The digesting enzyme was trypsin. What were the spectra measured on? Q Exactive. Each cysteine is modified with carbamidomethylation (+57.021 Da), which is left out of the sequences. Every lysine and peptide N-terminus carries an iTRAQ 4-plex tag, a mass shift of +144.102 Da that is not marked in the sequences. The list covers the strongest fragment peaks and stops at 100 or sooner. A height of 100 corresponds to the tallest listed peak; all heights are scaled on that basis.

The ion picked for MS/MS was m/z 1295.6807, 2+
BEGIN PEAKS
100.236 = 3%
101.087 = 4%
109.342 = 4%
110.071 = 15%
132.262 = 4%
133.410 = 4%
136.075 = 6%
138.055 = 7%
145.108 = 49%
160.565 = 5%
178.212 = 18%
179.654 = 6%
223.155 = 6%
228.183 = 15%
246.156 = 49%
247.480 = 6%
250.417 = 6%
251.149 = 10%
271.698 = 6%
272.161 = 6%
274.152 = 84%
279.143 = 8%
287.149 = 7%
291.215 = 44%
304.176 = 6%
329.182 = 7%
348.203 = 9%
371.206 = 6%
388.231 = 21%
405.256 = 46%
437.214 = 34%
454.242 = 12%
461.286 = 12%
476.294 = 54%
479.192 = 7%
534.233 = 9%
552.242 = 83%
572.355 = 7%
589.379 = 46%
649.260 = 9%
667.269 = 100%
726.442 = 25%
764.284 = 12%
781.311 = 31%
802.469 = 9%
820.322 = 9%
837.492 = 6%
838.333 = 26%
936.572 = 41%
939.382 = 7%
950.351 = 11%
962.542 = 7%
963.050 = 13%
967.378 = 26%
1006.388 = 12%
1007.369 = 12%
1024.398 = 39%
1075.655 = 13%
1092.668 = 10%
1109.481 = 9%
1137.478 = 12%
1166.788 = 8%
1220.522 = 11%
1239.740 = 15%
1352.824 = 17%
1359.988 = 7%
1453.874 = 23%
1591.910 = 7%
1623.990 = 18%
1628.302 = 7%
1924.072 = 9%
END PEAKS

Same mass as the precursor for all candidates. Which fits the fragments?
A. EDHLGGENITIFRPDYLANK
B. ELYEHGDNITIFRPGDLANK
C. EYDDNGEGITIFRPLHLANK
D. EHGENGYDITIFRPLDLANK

(C)

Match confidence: 0.99
Ion assignments: Imm-H = 110.071, Imm-Y = 136.075, cleaved tag = 145.108, internal-LH-CO = 223.155, a1 = 246.156, internal-LH = 251.149, internal-GIT = 272.161, b1 = 274.152, y1 = 291.215, internal-FR = 304.176, internal-PLH = 348.203, y2-NH3 = 388.231, y2 = 405.256, b2 = 437.214, internal-PLHL = 461.286, y3 = 476.294, b3-H2O = 534.233, b3 = 552.242, y4-NH3 = 572.355, y4 = 589.379, b4-H2O = 649.260, b4 = 667.269, y5 = 726.442, b5-NH3 = 764.284, b5 = 781.311, b6-H2O = 820.322, b6 = 838.333, y7 = 936.572, a7 = 939.382, b7-NH3 = 950.351, y16++ = 962.542, y16++ 13C = 963.050, b7 = 967.378, b8-H2O = 1006.388, b8-NH3 = 1007.369, b8 = 1024.398, y8-NH3 = 1075.655, y8 = 1092.668, a9 = 1109.481, b9 = 1137.478, b10-H2O = 1220.522, y9 = 1239.740, y10 = 1352.824, y11 = 1453.874, y13 = 1623.990, y16 = 1924.072